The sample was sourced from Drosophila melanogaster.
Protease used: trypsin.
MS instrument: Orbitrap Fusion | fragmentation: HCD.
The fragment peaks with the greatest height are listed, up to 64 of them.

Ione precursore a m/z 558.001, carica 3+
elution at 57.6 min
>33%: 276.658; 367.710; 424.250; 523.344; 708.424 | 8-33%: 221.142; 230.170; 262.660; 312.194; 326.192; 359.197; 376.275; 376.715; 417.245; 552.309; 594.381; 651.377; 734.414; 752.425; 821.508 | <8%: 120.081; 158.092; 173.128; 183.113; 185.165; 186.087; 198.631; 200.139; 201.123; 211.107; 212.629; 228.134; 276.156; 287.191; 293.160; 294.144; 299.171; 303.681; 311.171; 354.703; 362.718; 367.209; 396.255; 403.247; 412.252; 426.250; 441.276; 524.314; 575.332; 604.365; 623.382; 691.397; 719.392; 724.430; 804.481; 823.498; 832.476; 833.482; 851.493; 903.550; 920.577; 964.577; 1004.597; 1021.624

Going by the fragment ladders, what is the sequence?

Precursor m/z 558.001 at 3+ works out to 1670.981 Da neutral mass.

y ions, from the C-terminus, starting at water plus a proton (19.018):
y1 376.275: +357.257 = K(+229.16)
y2 523.344: +147.069 = F
y3 594.381: +71.037 = A
y4 708.424: +114.043 = N
y5 821.508: +113.084 = L/I
y6 920.577: +99.069 = V
y7 1021.624: +101.047 = T
Gap between the last y ion and the whole peptide (MH+): 650.36 = a stretch that the mass alone does not identify

b ladder as read from the N-terminus, with a proton (1.007) as the base:
b1 287.191: +286.184 = G with the terminal +229.16
b2 424.250: +137.059 = H
b3 552.309: +128.059 = Q
b4 651.377: +99.068 = V
b5 752.425: +101.048 = T
b6 851.493: +99.068 = V
b7 964.577: +113.084 = L/I

Record: peptide [TMT6plex]-GHQVTVINAFK[TMT6plex], matched; mass 1670.987 Da, calculated. Telling L from I takes more than these masses.

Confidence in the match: confident, 99%
Assignments: 120.081 [Imm-F] | 158.092 [int(NA-28)] | 173.128 [int(VT-28)] | 183.113 [int(VT-18)] | 186.087 [int(NA)] | 200.139 [int(QV-28)] | 201.123 [int(VT)] | 212.629 [b(2)^2] | 228.134 [int(QV)] | 230.170 [cleaved tag] | 276.658 [b(3)^2] | 287.191 [b(1)] | 299.171 [int(INA)] | 326.192 [b(4)^2] | 367.710 [b(5)-18^2] | 376.275 [y(1)] | 376.715 [b(5)^2] | 396.255 [a(2)] | 417.245 [b(6)-18^2] | 424.250 [b(2)] | 426.250 [b(6)^2] | 523.344 [y(2)] | 524.314 [a(3)] | 552.309 [b(3)] | 575.332 [b(9)^2] | 594.381 [y(3)] | 623.382 [a(4)] | 651.377 [b(4)] | 691.397 [y(4)-17] | 708.424 [y(4)] | 724.430 [a(5)] | 734.414 [b(5)-18] | 752.425 [b(5)] | 804.481 [y(5)-17] | 821.508 [y(5)] | 823.498 [a(6)] | 833.482 [b(6)-18] | 851.493 [b(6)] | 903.550 [y(6)-17] | 920.577 [y(6)] | 964.577 [b(7)] | 1004.597 [y(7)-17] | 1021.624 [y(7)]